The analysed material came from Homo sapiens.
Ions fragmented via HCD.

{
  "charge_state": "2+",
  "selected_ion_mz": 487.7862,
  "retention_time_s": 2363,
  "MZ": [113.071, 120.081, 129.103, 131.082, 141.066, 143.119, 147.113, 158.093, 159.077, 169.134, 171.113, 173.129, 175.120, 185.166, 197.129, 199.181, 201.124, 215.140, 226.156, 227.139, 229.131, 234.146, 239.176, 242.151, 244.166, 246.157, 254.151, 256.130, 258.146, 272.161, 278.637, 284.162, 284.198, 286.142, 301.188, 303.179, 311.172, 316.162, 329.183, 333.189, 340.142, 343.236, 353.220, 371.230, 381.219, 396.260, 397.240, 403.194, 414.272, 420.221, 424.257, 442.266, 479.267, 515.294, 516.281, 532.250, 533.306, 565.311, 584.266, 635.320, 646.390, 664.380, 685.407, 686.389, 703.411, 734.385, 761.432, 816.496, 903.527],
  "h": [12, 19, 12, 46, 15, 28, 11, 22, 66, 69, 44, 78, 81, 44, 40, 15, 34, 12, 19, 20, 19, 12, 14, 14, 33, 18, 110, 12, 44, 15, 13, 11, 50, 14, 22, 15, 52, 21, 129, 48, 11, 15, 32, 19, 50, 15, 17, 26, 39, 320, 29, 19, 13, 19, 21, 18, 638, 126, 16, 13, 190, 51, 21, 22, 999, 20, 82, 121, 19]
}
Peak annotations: 175.120 -> y1 | 246.157 -> y2 | 333.189 -> y3 | 420.221 -> y4 | 533.306 -> y5 | 646.390 -> y6 | 703.411 -> y7 | 816.496 -> y8 | 903.527 -> y9 | 159.077 -> b2 | 272.161 -> b3 | 329.183 -> b4 | 442.266 -> b5 | 158.093 -> y1-17 | 229.131 -> y2-17 | 316.162 -> y3-17 | 403.194 -> y4-17 | 515.294 -> y5-18 | 516.281 -> y5-17 | 685.407 -> y7-18 | 686.389 -> y7-17 | 141.066 -> b2-18 | 254.151 -> b3-18 | 311.172 -> b4-18 | 424.257 -> b5-18 | 131.082 -> a2 | 244.166 -> a3 | 301.188 -> a4 | 414.272 -> a5 | 143.119 -> internal IG-28 | 171.113 -> internal IG | 173.129 -> internal SI-28 | 201.124 -> internal SI | 258.146 -> internal SIG | 284.198 -> internal IGI | 371.230 -> internal SIGI
Candidate: ASIGILSSAR
Match probability: 99%
Modifications: none; Calculated monoisotopic mass: 973.5556 Da; Mass error: +2.3 ppm; Explained intensity: 80%; Cleavages seen: 9 of 9; Organism: Homo sapiens; Precursor neutral mass: 973.558 Da; Order not shown by the fragments: none